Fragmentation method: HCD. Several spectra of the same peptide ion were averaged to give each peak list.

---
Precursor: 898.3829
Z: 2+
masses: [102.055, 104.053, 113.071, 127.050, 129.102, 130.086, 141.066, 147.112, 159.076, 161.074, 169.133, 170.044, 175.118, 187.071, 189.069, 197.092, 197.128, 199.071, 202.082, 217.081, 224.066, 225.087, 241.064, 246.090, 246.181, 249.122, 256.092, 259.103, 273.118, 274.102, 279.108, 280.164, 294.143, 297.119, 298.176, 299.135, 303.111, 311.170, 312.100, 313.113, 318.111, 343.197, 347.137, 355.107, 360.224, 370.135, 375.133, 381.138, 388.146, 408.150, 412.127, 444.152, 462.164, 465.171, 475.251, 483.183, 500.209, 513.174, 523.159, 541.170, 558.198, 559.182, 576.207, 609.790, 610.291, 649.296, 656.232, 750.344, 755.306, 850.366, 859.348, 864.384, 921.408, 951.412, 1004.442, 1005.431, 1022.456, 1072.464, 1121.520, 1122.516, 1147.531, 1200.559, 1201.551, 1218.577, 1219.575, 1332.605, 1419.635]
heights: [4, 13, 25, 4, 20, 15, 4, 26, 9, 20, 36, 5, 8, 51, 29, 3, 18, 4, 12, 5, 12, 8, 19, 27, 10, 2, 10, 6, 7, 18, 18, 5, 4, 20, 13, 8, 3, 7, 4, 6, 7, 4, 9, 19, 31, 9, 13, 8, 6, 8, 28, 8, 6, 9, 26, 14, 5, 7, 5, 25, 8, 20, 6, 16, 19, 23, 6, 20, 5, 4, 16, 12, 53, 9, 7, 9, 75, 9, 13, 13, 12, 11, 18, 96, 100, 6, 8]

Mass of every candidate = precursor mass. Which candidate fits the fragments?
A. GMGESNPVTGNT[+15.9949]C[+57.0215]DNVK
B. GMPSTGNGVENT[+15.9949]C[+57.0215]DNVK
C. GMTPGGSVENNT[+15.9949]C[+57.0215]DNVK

The answer is A, GMGESNPVTGNT[+15.9949]C[+57.0215]DNVK.

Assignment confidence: secure
Annotation: Imm-E at 102.055, Imm-M at 104.053, y1-H2O at 129.102, y1-NH3 at 130.086, y1 at 147.112, a2 at 161.074, b2 at 189.069, b3 at 246.090, y2 at 246.181, y3-NH3 at 343.197, a4 at 347.137, y3 at 360.224, b4 at 375.133, b5-H2O at 444.152, b5 at 462.164, y4 at 475.251, b6-H2O at 558.198, b6-NH3 at 559.182, b6 at 576.207, b7-NH3 at 656.232, b8-NH3 at 755.306